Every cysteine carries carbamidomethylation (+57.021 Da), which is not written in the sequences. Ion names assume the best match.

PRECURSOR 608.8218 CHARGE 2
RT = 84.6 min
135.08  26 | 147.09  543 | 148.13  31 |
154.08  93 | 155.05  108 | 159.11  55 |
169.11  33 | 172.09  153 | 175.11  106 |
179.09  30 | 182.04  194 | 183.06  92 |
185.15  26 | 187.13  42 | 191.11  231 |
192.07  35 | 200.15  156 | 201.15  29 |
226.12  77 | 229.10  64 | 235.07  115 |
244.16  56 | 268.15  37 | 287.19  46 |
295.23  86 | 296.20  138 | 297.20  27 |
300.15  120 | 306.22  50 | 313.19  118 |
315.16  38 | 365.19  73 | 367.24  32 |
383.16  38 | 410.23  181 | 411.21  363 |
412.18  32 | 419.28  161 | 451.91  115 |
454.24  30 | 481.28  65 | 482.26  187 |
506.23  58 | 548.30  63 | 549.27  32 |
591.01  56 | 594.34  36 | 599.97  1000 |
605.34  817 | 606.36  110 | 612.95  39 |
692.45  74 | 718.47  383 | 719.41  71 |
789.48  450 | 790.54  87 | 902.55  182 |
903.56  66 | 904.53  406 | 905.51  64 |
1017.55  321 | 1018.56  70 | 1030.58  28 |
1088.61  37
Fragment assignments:
y1: 175.11
y2: 306.22
y3: 419.28
y4: 548.30
y5: 605.34
y6: 718.47
y7: 789.48
y8: 904.53
y9: 1017.55
y10: 1088.61
b2: 200.15
b3: 313.19
b2-H2O: 182.04
b3-H2O: 295.23
b3-NH3: 296.20
b4-H2O: 410.23
b4-NH3: 411.21
b5-H2O: 481.28
b5-NH3: 482.26
b6-H2O: 594.34
a2: 172.09
parent-H2O^2: 599.97
b4-NH3 isotope: 412.18
y5 isotope: 606.36
y6 isotope: 719.41
y7 isotope: 790.54
y8 isotope: 905.51
y9 isotope: 1018.56
Peptide matches: {"QALDALGELMR": "confident, 99%"}
Modified residues: none | Chemical formula: C51H89N15O17S | Mass error: +0.7 ppm | Bond coverage: 10 of 10 | From protein: Outer membrane protein assembly factor BamD (bamD, A0A147HTL9) | Residues: 140-150

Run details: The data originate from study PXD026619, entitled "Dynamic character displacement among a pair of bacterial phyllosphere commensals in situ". The study covers Rhizobium sp. Leaf68 and Sphingomonas sp. Leaf257. Proteolysis: trypsin. Precursors were fragmented using HCD; instrument: Orbitrap Fusion. Expect fragment mass errors of up to 0.5 m/z.